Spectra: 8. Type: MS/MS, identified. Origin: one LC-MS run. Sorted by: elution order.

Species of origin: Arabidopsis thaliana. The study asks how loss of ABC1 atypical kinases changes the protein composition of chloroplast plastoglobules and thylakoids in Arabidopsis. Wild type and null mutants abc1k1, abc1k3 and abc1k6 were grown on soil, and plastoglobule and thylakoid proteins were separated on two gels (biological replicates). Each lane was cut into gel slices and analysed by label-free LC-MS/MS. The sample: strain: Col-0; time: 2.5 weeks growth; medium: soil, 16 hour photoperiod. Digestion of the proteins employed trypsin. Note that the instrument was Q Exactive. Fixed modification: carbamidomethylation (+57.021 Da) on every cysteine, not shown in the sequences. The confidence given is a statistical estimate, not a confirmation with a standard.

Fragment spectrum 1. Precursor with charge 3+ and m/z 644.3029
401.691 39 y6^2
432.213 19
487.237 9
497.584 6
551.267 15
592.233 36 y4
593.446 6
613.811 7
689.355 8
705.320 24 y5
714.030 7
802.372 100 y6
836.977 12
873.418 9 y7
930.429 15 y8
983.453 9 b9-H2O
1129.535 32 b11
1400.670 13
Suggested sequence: GLAEHKDSYGAPLCPCR 90%
Molecular formula: C81H127N25O26S2 | Calculated monoisotopic mass: 1929.8826 Da | Observed mass: 1929.887 Da | Residues whose order the peaks leave open: G1-Y9, C14-R17

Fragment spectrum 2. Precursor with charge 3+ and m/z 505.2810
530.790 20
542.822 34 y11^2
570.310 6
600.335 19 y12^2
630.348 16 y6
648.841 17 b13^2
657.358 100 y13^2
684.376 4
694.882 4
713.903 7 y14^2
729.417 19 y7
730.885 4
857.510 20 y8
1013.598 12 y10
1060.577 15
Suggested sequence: SLNDAGVKVVESPAK 99%
Molecular formula: C65H112N18O23 | Calculated monoisotopic mass: 1512.8148 Da | Observed mass: 1512.821 Da | Residues whose order the peaks leave open: G6-V7, V10-P13, A14-K15

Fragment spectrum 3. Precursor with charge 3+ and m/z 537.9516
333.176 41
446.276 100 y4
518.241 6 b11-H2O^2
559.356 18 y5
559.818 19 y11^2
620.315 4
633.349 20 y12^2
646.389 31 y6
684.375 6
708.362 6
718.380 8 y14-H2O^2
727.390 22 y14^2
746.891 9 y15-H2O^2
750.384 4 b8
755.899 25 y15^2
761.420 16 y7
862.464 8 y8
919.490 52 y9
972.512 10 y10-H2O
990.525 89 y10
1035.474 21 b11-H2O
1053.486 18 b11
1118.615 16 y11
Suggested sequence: TGSTFKAGTDSIISAR 99%
Molecular formula: C68H114N20O25 | Calculated monoisotopic mass: 1610.8264 Da | Observed mass: 1610.833 Da | Residues whose order the peaks leave open: S3-T4, I13-R16

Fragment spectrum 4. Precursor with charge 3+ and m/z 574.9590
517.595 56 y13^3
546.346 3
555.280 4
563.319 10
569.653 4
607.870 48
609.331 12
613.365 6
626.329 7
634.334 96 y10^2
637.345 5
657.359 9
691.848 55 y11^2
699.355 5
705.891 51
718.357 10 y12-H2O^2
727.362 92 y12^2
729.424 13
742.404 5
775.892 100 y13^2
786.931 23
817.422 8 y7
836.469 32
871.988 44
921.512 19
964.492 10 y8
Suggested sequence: TAPADFRFPTTNQTR 90%
Molecular formula: C75H115N23O24 | Calculated monoisotopic mass: 1721.8485 Da | Observed mass: 1721.855 Da | Residues whose order the peaks leave open: T1-A2, F6-R7, P9-R15

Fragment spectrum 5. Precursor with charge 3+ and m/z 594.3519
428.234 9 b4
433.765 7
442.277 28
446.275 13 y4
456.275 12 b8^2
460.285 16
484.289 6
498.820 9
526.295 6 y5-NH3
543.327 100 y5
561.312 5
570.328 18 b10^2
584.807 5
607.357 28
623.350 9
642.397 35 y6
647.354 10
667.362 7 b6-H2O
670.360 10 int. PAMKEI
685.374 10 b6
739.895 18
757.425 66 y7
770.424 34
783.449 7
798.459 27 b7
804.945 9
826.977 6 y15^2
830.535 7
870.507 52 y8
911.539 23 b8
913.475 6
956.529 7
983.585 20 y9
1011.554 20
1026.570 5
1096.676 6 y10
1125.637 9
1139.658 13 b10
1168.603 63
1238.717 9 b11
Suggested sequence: KPAMKEIIIDVPLASR 99%
Molecular formula: C80H141N21O22S | Calculated monoisotopic mass: 1780.0281 Da | Observed mass: 1780.034 Da | Residues whose order the peaks leave open: P2-M4, K5-E6, L13-R16
Further peaks fit a co-eluting peptide: TAIQAKPDSVYFVVSR, charge 3, m/z 594.33; its peaks: y5 607.357, y6 770.424, y8 956.529, b10 1011.554, y10 1168.603

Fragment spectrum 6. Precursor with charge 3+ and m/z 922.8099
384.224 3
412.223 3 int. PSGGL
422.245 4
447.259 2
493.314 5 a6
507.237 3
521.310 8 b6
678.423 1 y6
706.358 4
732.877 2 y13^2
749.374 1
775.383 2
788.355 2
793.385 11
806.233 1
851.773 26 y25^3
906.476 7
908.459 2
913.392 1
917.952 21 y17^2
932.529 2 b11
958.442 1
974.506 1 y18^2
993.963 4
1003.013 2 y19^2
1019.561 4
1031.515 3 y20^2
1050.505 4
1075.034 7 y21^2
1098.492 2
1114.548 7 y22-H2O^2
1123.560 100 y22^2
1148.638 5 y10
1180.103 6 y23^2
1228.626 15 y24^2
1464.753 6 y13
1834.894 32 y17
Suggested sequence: VGGPPLPSGGLPGTDNSDQARDFSLALK 90%
Molecular formula: C120H192N34O41 | Calculated monoisotopic mass: 2765.3984 Da | Observed mass: 2765.408 Da | Residues whose order the peaks leave open: V1-G3, P12-D15, N16-D18, Q19-D22, F23-K28

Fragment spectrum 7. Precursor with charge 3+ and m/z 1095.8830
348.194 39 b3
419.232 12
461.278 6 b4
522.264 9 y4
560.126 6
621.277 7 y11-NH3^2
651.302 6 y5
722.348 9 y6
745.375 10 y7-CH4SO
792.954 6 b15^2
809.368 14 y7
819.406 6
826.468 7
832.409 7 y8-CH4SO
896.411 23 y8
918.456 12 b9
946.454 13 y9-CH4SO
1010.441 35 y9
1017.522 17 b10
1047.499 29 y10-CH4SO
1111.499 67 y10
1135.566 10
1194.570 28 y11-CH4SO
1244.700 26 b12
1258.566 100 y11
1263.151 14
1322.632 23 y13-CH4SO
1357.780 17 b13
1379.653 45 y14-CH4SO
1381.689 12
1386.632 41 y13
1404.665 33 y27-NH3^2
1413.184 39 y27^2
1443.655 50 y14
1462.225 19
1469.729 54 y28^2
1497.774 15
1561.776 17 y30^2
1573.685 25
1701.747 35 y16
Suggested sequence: YAILADDGVVKVLNLEEGGAFTNSSAEDM[+15.9949]LK 99%
Molecular formula: C143H229N35O51S | Calculated monoisotopic mass: 3284.6122 Da | Observed mass: 3284.627 Da | Residues whose order the peaks leave open: A2-I3, A5-V9, K11-V12, N14-L15, G19-A20, D28-K31

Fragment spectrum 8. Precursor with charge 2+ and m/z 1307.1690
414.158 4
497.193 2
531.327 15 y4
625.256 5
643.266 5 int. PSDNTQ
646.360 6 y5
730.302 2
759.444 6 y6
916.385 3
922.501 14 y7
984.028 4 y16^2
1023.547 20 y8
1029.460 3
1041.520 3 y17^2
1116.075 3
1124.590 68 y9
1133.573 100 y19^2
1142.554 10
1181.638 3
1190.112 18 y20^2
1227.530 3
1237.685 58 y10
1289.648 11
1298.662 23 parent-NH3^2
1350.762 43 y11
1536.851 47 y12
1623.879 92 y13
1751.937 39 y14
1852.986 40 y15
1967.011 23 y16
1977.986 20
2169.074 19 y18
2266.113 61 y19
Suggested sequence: FSLPSDNTQSWLLTTYLDKDLR 99%
Molecular formula: C118H181N29O38 | Calculated monoisotopic mass: 2612.3122 Da | Observed mass: 2612.323 Da | Residues whose order the peaks leave open: F1-S2, K19-R22